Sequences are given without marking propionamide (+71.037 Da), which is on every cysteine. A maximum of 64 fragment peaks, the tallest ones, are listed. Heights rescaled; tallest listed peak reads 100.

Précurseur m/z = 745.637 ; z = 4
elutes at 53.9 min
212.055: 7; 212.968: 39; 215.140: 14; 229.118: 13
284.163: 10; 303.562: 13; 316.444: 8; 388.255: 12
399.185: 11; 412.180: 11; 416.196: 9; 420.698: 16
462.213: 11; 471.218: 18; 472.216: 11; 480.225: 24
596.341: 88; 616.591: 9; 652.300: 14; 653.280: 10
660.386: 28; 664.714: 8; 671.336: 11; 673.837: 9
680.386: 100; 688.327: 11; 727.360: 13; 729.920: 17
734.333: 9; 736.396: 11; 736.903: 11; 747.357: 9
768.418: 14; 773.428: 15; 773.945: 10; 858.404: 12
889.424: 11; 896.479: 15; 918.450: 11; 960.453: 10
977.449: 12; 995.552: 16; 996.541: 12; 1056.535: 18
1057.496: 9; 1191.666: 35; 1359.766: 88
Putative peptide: QKGDTSASTTAGDTLSVPAPVVQHEELIK, 0.90
Formula: C127H211N35O47
Monoisotopic mass: 2978.5197 Da
Share of listed intensity explained: 56%
Backbone bonds with an ion: 9 of 28
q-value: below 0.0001
Protein's organism: Bos taurus
Precursor neutral mass: 2978.519 Da
Residues the ladder does not order: Q1-A7, S8-T10, A11-L15, P18-A19, P20-V21, H24-K29
Annotated peaks: {"680.386": "y12(2+)", "596.341": "y10(2+)", "1359.766": "y12", "1191.666": "y10", "480.225": "b10-H2O(2+)", "729.920": "y13(2+)", "995.552": "y8", "773.428": "y14(2+)", "896.479": "y7", "215.140": "int. TL", "652.300": "b14-H2O(2+)", "768.418": "y6", "858.404": "b9-H2O", "977.449": "b10", "412.180": "b4-NH3", "688.327": "b7"}

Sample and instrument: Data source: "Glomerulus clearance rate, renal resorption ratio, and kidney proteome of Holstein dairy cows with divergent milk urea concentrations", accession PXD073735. The sample was sourced from Bos taurus. Recorded for this sample: strain: German Holstein; material: kidney cortex and medulla; medium: total mixed ration, 15% crude protein. The proteins had been digested by trypsin. The measurements were made on Q Exactive HF.